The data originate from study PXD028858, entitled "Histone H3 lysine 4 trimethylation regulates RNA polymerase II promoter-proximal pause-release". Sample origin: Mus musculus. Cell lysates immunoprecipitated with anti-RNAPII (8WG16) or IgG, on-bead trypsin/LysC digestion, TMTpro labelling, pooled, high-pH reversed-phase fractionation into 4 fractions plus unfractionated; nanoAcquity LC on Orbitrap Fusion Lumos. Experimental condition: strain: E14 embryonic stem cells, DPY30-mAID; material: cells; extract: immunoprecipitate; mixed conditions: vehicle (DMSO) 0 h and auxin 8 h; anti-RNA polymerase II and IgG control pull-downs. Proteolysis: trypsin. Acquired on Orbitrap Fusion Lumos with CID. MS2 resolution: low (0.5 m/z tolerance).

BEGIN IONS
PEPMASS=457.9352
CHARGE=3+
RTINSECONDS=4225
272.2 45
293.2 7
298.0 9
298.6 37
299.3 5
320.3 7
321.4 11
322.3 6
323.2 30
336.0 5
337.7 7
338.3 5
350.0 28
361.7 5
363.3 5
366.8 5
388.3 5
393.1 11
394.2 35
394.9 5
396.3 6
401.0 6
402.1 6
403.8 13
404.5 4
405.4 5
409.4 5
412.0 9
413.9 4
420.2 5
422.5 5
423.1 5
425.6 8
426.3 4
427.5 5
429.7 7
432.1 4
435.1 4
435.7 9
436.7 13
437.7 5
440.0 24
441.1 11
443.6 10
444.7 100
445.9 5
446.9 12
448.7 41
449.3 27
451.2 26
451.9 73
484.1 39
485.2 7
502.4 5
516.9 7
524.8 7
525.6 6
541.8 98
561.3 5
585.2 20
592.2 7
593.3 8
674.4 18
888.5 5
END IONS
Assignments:
| m/z | ion |
|---|---|
| 272.2 | y2 |
| 293.2 | y5 2+ |
| 350.0 | y6 2+ |
| 394.2 | b5 2+ |
| 435.7 | b6-H2O 2+ |
| 444.7 | b6 2+ |
| 451.9 | precursor-H2O 3+ |
| 484.1 | y4 |
| 485.2 | y4 iso1 |
| 541.8 | b8-H2O 2+ |
| 561.3 | b3 |
| 585.2 | y5 |
| 674.4 | b4 |
| 888.5 | b6 |
Match: [TMTpro]-QAGLLTPDPR
Probability correct: 0.99
Runners-up: n/a
Calculated monoisotopic mass: 1370.7843 Da
Explained intensity: 51%
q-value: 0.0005
Taxon: Mus musculus
Precursor neutral mass: 1370.784 Da
Order not fixed by the main ion series: Q1-G3, P7-D8, P9-R10